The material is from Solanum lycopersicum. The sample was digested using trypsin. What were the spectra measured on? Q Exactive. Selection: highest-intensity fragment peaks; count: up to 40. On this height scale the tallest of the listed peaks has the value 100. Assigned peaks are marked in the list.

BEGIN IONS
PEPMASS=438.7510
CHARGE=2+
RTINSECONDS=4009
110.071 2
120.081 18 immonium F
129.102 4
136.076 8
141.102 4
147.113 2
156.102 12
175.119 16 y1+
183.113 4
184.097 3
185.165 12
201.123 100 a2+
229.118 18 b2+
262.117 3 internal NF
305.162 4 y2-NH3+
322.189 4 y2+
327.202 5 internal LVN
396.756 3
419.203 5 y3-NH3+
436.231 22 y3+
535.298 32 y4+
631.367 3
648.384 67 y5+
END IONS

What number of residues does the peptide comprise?
Residue count: 7.

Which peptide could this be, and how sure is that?
DILVNFR (confident)

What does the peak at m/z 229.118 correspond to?
m/z 229.118 is b2+: the first 2 residues (DI), charge 1+.

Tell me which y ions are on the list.
y1, y2, y3, y4 and y5.